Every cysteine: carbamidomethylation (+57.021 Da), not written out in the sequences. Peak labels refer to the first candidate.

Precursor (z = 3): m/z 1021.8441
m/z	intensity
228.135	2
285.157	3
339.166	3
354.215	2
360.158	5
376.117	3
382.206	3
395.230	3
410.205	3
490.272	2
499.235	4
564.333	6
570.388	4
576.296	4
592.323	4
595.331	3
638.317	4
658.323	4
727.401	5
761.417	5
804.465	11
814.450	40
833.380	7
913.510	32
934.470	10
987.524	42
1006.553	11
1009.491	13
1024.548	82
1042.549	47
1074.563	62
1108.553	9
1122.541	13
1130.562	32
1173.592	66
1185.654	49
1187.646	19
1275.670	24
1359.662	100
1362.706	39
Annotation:
727.401 y5
814.450 y6 +S
913.510 y7 +V
1042.549 y8 +E
1173.592 y9 +M
1359.662 y11 +GE
804.465 b8
1185.654 b12
1024.548 y8-H2O
228.135 int QV
285.157 int VGQ
360.158 int MEV
382.206 int PGNL
Possible sequences:
  LVGQVLGHPGNLPDCFGEMEVSYYLLR - good
Mods: only the fixed ones; Calculated monoisotopic mass: 3062.4994 Da; Error: +3.6 ppm; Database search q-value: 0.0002; Species: Toxoplasma gondii; Measured neutral mass: 3062.510 Da; Order taken from the database: L1-H8, P9-L12, P13-F16, G17-E18, Y23-R27

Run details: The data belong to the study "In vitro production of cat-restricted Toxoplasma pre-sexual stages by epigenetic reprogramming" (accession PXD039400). Organisms in this study: Homo sapiens and Toxoplasma gondii RH. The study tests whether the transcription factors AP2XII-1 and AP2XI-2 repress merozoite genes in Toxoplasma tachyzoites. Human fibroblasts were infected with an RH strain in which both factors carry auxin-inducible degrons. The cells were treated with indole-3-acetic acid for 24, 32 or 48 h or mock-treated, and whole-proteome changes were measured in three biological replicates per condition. Sample conditions: strain: RH AP2XII-1 mAID / AP2XI-2 mAID; material: infected human foreskin fibroblast cells; genotype: AP2XII-1 and AP2XI-2 conditional double knockdown (auxin-inducible degron); treatment: indole-3-acetic acid (AP2 depletion); time: 48 h; medium: DMEM with 10% fetal bovine serum. For digestion, trypsin was used. Acquired on Q Exactive HF.